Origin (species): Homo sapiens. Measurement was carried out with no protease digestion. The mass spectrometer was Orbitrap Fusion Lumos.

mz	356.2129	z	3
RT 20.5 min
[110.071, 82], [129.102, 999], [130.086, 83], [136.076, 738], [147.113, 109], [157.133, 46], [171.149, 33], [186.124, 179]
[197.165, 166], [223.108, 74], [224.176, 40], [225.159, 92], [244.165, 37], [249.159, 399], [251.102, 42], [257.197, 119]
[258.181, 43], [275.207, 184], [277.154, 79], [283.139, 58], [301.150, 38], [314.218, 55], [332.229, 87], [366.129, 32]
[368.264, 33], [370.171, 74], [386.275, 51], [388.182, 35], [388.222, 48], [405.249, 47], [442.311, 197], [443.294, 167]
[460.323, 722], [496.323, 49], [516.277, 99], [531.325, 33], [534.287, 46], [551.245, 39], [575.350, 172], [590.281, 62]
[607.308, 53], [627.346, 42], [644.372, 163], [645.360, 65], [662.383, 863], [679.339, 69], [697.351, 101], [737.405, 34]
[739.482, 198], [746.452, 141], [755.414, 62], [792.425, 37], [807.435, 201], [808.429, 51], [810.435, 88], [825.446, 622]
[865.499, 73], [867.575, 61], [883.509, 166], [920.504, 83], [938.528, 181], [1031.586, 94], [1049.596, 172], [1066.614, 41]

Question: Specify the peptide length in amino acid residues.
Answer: It has 9 residues.

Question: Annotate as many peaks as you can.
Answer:
147.11 y1
275.21 y2
460.32 y4
575.35 y5
662.38 y6
825.45 y7
938.53 y8
405.25 b3
607.31 b5
792.43 b7
129.10 y1-18
130.09 y1-17
257.20 y2-18
258.18 y2-17
386.28 y3-17
442.31 y4-18
443.29 y4-17
644.37 y6-18
645.36 y6-17
807.44 y7-18
224.18 b2-18
225.16 b2-17
388.22 b3-17
590.28 b5-17
186.12 internal GK
223.11 internal YS-28
249.16 internal LY-28
251.10 internal YS
277.15 internal LY
301.15 internal DGK
314.22 internal GKK
366.13 internal YSD
388.18 internal SDGK
136.08 imm. Y

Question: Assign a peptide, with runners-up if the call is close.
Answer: KLYSDGKKK
Probability correct: 0.99

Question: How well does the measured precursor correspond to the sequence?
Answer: The calculated m/z equals 356.2134; accordingly, the error equals -1.3 ppm.

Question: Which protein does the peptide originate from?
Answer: Disintegrin and metalloproteinase domain-containing protein 10 (ADAM10, O14672), residues 348 to 356.